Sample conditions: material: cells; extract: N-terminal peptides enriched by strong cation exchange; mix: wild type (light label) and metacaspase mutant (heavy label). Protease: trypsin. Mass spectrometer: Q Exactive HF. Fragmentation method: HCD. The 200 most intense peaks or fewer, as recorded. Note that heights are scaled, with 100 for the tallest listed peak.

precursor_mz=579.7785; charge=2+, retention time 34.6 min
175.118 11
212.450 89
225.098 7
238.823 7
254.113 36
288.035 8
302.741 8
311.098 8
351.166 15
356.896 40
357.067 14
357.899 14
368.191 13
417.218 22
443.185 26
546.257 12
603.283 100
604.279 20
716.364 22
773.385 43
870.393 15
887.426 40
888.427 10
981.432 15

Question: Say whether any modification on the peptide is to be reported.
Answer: Yes, this peptide carries acetylation on the N-terminus.

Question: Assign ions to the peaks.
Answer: y(1) +R = 175.118, y(3) +QN = 417.218, y(4) +E = 546.257, y(5) +G = 603.283, y(6) +L = 716.364, y(7) +G = 773.385, y(8) +N = 887.426, b(4) = 443.185, b(8) = 870.393, b(2)-H2O = 254.113, y(8) isotope = 888.427

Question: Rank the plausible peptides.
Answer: [+42.0106]-TQNGLGEQNR (high)

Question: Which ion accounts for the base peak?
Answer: That peak, m/z 603.283, is y(5): the last 5 residues (GEQNR), charge 1+.

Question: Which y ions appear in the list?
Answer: y1, y3, y4, y5, y6, y7 and y8.